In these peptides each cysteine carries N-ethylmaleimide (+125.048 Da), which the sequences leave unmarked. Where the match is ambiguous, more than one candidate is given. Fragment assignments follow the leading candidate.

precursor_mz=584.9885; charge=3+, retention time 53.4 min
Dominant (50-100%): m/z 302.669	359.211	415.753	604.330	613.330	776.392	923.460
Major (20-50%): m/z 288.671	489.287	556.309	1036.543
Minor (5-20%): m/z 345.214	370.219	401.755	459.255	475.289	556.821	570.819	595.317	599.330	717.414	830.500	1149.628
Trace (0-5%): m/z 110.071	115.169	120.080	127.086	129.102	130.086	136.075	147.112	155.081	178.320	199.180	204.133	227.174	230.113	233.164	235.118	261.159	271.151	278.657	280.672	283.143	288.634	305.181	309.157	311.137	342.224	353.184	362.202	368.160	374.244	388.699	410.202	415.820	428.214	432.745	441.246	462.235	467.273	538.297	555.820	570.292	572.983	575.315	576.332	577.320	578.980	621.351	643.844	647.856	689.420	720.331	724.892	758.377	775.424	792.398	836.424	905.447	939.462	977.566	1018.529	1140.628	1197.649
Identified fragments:
mz,ion
147.112,y1
204.133,y2
305.181,y3
362.202,y4
459.255,y5
556.309,y6
278.657,y6++
613.330,y7
776.392,y8
388.699,y8++
923.460,y9
462.235,y9++
1036.543,y10
1149.628,y11
575.315,y11++
643.844,y12++
271.151,b2
370.219,b3
467.273,b4
604.330,b5
302.669,b5++
717.414,b6
359.211,b6++
830.500,b7
415.753,b7++
977.566,b8
489.287,b8++
1140.628,b9
570.819,b9++
1197.649,b10
599.330,b10++
647.856,b11++
724.892,b13++
129.102,y1-H2O
130.086,y1-NH3
441.246,y5-H2O
538.297,y6-H2O
595.317,y7-H2O
758.377,y8-H2O
905.447,y9-H2O
1018.529,y10-H2O
342.224,a3
576.332,a5
689.420,a6
578.980,precursor-H2O+++
127.086,internal GP-CO
155.081,internal GP
199.180,internal LL-CO
227.174,internal LL
233.164,internal LF-CO
235.118,internal PH
261.159,internal LF
283.143,internal FY-CO
309.157,internal GPPG
311.137,internal FY
353.184,internal PPGT
368.160,internal FYG
374.244,internal LLF
410.202,internal PPGTG
110.071,H immonium
120.080,F immonium
136.075,Y immonium
ID: NRVPHLLFYGPPGTGK
ID confidence: 99%
Next best: nothing close
Mods: none
Chemical formula: C82H125N23O20
Precursor error: -2.0 ppm
Matched intensity: 87%
Bonds covered: 14 of 15
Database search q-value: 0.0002
Order taken from the database: N1-R2

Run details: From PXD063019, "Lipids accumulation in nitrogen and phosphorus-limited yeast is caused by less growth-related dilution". Species in the dataset: Yarrowia lipolytica and Rhodotorula toruloides. The digesting enzyme was trypsin. Fragmentation type: HCD.